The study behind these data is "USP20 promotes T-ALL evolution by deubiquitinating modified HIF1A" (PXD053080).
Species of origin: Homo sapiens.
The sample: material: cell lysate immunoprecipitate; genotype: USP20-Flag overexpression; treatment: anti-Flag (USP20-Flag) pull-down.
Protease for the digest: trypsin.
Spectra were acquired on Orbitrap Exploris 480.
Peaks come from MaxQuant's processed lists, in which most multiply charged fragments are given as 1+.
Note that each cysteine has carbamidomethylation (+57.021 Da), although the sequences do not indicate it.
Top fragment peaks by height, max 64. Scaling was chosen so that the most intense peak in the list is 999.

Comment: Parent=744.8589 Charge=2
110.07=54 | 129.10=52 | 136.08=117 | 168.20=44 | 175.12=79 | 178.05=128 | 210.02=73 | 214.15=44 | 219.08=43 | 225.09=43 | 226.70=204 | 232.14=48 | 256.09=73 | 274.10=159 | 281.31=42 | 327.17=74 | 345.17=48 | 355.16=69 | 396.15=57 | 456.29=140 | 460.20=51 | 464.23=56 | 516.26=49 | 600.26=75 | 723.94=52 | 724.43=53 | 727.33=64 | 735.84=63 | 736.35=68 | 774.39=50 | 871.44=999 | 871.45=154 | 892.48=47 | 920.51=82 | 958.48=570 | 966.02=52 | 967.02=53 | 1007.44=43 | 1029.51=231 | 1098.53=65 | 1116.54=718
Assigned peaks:
  175.12 y(1) +R
  456.29 y(4) +PLA
  774.39 y(7) +CSA
  871.44 y(8) +P
  958.48 y(9) +S
  1029.51 y(10) +A
  1116.54 y(11) +S
  274.10 b(3) +GDT
  460.20 b(5) +VS
  1098.53 y(11)-H2O
  256.09 b(3)-H2O
  355.16 b(4)-H2O
  600.26 b(7)-H2O
  736.35 parent-NH3 2+
  345.17 internal-VSAS
Top hit: GDTVSASPCSAPLAR
Assignment confidence: 0.99
PTMs: only the fixed ones; Monoisotopic mass: 1487.7038 Da; Precursor mass error: -0.4 ppm; Explained intensity: 65%; Cleavages seen: 8 of 14; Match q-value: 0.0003; Observed mass: 1487.703 Da; Residues whose order the peaks leave open: G1-T3, C9-A11, P12-A14